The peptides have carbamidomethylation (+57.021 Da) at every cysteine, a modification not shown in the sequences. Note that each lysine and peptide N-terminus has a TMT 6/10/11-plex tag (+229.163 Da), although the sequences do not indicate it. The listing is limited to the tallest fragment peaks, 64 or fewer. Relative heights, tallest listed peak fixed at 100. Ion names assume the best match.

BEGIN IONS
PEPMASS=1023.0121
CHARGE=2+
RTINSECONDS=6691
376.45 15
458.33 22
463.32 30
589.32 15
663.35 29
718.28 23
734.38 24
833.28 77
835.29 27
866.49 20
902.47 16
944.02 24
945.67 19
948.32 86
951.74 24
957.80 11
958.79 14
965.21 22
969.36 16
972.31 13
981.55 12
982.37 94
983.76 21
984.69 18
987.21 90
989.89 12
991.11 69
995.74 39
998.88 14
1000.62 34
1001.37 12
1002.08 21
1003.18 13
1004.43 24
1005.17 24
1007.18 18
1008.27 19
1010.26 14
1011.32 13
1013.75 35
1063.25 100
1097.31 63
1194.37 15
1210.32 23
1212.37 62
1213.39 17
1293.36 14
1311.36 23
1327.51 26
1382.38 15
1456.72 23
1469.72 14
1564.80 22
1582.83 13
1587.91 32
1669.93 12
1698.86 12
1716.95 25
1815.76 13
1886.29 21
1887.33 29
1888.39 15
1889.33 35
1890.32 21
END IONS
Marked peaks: y2 +SK = 463.32, y4 +SL = 663.35, y5 +A = 734.38, y6 +T = 835.29, y7 +F = 982.37, y8 +D = 1097.31, y9 +D = 1212.37, y10 +D = 1327.51, y11 +E = 1456.72, y12 +M = 1587.91, b2 +VE = 458.33, b3 +M = 589.32, b4 +E = 718.28, b5 +D = 833.28, b6 +D = 948.32, b7 +D = 1063.25, b8 +F = 1210.32, b9 +T = 1311.36, b10 +A = 1382.38, b11 +S = 1469.72, b12 +L = 1582.83, b9-H2O = 1293.36, prec-H2O++ = 1013.75, y9 isotope = 1213.39
Proposed peptide: VEMEDDDFTASLSK, 99%
Mass error: +1.0 ppm
Cleavages seen: 11 of 13
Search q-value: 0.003
Source protein: Voltage-dependent calcium channel subunit alpha-2/delta-1 (CACNA2D1, P54289)
Observed mass: 2044.010 Da
Peptide ends: one end was not made by the enzyme
Order taken from the database: V1-E2, S13-K14

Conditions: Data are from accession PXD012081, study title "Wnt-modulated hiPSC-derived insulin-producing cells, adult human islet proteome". Organism of origin: Homo sapiens. Sample details: run type: fraction series; material: hiPSC-derived pancreatic endocrine cells and adult pancreatic islets (mixed in TMT pool); extract: basic pH reversed-phase peptide fraction. The protease here was trypsin. For these measurements the instrument was Orbitrap Fusion and fragmentation was done by CID. The fragment scans are low resolution (about ±0.5 m/z).